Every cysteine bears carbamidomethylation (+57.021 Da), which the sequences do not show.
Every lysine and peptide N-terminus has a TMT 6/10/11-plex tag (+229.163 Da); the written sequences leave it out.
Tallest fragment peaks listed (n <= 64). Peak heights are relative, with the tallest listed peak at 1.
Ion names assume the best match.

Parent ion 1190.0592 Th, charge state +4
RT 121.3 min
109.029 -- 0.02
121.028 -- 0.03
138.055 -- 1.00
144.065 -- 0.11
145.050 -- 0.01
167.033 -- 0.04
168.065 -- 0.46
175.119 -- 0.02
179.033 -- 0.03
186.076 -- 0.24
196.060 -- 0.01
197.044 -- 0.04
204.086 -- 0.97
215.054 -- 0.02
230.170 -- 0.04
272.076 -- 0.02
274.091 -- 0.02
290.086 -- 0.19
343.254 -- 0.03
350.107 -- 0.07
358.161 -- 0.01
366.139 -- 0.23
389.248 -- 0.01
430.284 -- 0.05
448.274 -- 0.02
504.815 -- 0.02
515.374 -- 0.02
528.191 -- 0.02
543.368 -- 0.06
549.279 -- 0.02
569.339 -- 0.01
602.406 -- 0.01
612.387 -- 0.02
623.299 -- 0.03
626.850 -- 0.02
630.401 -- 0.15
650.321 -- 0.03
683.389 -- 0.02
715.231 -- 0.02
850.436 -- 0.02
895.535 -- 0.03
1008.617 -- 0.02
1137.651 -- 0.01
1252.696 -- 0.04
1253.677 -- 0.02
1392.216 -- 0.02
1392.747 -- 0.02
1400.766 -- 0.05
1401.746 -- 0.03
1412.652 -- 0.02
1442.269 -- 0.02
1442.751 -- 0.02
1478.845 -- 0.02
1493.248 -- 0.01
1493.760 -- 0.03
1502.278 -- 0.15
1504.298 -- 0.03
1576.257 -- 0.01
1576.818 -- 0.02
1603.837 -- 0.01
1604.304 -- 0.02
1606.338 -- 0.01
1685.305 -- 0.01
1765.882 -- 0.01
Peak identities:
- y1 +R, 175.119
- y3 +TL, 389.248
- y4 +C, 549.279
- y5 +T, 650.321
- y7 +SL, 850.436
- b1 +L, 343.254
- b2 +S, 430.284
- b3 +L, 543.368
- b4 +S, 630.401
- b7 +PPA, 895.535
- b8 +I, 1008.617
- b9 +E, 1137.651
- b10 +D, 1252.696
- b12 +LL, 1478.845
- b4-H2O, 612.387
- a3, 515.374
- a4, 602.406
- HexNAc fragment oxonium, 138.055
- HexNAc fragment oxonium, 144.065
- HexNAc-2H2O oxonium, 168.065
- HexNAc-H2O oxonium, 186.076
- HexNAc oxonium, 204.086
- HexHexNAc oxonium, 366.139
- Hex2HexNAc oxonium, 528.191
- Y0^2+, 1400.766
- Y2^2+, 1603.837
- Y4^2+, 1765.882
- internal IED, 358.161
- internal PPAIED, 623.299
- tag ion, 230.170
Leading candidate: LSLSPPAIEDLLLSSNASLTCTLR, glycosylated (about 1956 Da of glycan, composition uncertain), taking the precursor as the M+1 isotope peak - 0.90
Observed mass: 4756.208 Da

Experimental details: Organism of origin: Equus caballus. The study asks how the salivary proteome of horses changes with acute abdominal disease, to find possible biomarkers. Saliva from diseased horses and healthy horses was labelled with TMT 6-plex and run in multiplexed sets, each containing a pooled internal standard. Enzymatic digestion was performed using trypsin. What were the spectra measured on? Q Exactive Plus.